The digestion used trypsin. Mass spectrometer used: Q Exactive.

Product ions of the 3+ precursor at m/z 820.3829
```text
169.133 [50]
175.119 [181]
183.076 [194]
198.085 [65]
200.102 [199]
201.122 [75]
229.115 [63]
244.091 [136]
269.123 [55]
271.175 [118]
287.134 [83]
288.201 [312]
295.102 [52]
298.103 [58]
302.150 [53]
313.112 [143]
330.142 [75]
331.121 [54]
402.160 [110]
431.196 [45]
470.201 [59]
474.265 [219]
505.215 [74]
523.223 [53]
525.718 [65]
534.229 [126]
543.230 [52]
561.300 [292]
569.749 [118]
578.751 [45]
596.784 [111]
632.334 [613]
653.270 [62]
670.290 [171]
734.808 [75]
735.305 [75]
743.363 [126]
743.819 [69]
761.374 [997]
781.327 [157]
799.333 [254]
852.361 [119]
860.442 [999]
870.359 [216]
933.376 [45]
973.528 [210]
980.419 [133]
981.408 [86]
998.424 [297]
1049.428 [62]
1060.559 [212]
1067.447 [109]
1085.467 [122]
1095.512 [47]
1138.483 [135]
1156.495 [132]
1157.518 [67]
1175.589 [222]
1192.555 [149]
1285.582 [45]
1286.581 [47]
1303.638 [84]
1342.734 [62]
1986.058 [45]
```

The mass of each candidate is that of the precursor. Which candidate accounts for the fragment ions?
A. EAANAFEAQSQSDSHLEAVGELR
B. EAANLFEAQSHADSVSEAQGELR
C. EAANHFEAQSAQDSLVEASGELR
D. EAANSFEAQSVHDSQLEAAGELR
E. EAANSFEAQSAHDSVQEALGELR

C: EAANHFEAQSAQDSLVEASGELR. b and y ions matched: 3 for A, 4 for B, 21 for C, 3 for D and 3 for E.

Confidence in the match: 99%
Peak assignments: {"175.119": "y1", "288.201": "y2", "474.265": "y4", "561.300": "y5", "632.334": "y6", "761.374": "y7", "860.442": "y8", "973.528": "y9", "1060.559": "y10", "1175.589": "y11", "1303.638": "y12", "523.223": "b5", "670.290": "b6", "799.333": "b7", "870.359": "b8", "998.424": "b9", "1085.467": "b10", "543.230": "b10^2", "1156.495": "b11", "578.751": "b11^2", "743.819": "b14^2", "271.175": "y2-NH3", "743.363": "y7-H2O", "183.076": "b2-H2O", "505.215": "b5-H2O", "653.270": "b6-NH3", "781.327": "b7-H2O", "852.361": "b8-H2O", "980.419": "b9-H2O", "981.408": "b9-NH3", "1067.447": "b10-H2O", "534.229": "b10-H2O^2", "1138.483": "b11-H2O", "569.749": "b11-H2O^2", "734.808": "b14-H2O^2", "735.305": "b14-NH3^2", "200.102": "AQ internal", "201.122": "SL internal", "229.115": "VE internal", "244.091": "QD internal", "269.123": "AQS-H2O internal", "287.134": "AQS internal", "313.112": "QDS-H2O internal", "331.121": "QDS internal", "402.160": "SAQD internal"}